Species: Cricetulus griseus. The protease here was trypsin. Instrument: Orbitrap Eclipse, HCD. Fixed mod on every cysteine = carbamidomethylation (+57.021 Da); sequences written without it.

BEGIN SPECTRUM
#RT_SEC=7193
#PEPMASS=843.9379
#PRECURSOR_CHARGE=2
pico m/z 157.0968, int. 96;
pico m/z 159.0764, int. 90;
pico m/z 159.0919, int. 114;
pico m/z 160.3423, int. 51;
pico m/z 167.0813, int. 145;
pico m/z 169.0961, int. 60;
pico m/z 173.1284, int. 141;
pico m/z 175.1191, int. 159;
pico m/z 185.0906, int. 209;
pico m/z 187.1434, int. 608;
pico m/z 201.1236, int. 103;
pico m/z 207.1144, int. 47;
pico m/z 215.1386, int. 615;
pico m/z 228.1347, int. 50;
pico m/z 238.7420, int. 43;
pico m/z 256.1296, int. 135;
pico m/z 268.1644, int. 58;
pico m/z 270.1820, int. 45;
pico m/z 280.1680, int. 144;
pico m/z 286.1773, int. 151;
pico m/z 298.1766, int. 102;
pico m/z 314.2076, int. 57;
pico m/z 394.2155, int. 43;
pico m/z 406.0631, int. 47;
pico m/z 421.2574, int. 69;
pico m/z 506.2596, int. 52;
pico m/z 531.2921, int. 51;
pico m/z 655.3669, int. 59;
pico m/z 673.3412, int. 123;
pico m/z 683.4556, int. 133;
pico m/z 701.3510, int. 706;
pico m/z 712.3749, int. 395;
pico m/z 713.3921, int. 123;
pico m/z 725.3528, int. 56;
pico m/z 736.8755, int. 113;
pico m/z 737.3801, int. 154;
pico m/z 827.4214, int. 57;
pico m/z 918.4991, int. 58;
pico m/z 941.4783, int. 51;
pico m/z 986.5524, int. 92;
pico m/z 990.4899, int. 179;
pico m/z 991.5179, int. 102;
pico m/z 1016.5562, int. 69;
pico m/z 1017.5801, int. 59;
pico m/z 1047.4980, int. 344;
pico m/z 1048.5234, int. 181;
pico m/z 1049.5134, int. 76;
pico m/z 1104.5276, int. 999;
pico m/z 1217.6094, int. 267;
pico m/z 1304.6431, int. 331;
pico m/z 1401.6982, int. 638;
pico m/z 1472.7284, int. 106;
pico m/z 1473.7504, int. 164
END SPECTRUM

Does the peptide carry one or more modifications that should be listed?
No, none.

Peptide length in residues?
Number of residues: 16.

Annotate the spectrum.
| m/z | ion |
|---|---|
| 1104.5276 | y10 |
| 701.3510 | y13++ |
| 1401.6982 | y13 |
| 215.1386 | b2 |
| 187.1434 | a2 |
| 712.3749 | y6 |
| 1047.4980 | y9 |
| 1304.6431 | y12 |
| 1217.6094 | y11 |
| 185.0906 | internal PS |
| 990.4899 | y8 |
| 175.1191 | y1 |
| 737.3801 | y14++ isotope |
| 286.1773 | b3 |
| 167.0813 | internal PS-H2O |
| 173.1284 | internal SL-CO |
| 256.1296 | internal APS |
| 736.8755 | y14++ |
| 1472.7284 | y14 |
| 201.1236 | internal SL |
| 298.1766 | internal PSL |
| 157.0968 | internal PS-CO |
| 421.2574 | y3 |
| 169.0961 | internal AP |
| 268.1644 | b3-H2O |
| 228.1347 | internal LGG |

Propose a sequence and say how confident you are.
TLAPSLGGFMGAYFVR
Confidence: 0.99
Other contenders: nothing close

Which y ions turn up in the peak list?
y1, y3, y6, y8, y9, y10, y11, y12, y13 and y14.

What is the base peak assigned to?
The ion y10 accounts for m/z 1104.5276: the last 10 residues (GGFMGAYFVR), charge 1+.

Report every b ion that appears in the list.
b2 and b3.